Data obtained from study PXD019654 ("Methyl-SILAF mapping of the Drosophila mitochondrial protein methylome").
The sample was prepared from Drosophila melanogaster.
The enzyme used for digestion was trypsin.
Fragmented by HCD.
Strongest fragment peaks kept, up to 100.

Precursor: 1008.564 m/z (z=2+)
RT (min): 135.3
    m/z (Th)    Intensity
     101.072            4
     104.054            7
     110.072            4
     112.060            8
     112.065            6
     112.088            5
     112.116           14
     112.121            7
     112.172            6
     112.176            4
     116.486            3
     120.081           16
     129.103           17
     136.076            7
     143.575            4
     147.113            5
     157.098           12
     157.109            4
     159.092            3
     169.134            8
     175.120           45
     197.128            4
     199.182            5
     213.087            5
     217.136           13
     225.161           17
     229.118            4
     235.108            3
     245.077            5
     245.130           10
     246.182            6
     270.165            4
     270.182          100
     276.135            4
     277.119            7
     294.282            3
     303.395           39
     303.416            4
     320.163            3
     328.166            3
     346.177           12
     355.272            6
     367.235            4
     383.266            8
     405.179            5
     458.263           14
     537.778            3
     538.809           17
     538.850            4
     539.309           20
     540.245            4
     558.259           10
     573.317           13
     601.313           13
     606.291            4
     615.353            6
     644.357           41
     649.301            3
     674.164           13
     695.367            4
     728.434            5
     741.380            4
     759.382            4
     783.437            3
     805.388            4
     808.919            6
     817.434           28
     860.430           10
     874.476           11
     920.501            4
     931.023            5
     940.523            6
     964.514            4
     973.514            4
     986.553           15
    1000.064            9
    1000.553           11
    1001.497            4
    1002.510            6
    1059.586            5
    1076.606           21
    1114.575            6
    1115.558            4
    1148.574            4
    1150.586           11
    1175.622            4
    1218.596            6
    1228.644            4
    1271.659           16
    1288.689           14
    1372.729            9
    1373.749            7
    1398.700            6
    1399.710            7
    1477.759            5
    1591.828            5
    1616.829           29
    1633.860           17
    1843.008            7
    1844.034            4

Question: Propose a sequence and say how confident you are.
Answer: GVLLPFTPDIYRPMLQR (very high)

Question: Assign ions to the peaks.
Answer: 270.182 (b3+), 175.120 (y1+), 644.357 (y5+), 1616.829 (y13-NH3+), 817.434 (y13++), 1076.606 (y8+), 539.309 (y8++ isotope), 129.103 (a2+), 538.809 (y8++), 1633.860 (y13+), 120.081 (immonium F), 1271.659 (y10-NH3+), 1288.689 (y10+), 217.136 (int. PF-CO), 346.177 (int. PFT), 157.098 (b2+), 245.130 (int. PF), 558.259 (int. PFTPD), 383.266 (b4+), 136.076 (immonium Y), 104.054 (immonium M), 1843.008 (y15-NH3+), 808.919 (y13-NH3++), 940.523 (b9+), 355.272 (a4+), 112.088 (immonium R-NH3), 1059.586 (y8-NH3+), 728.434 (b7+), 213.087 (int. PD), 695.367 (y11++), 157.109 (y1-H2O+), 101.072 (immonium Q), 229.118 (int. DI), 328.166 (int. PFT-H2O), 783.437 (y6-NH3+)

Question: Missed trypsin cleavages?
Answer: Missed sites: 0.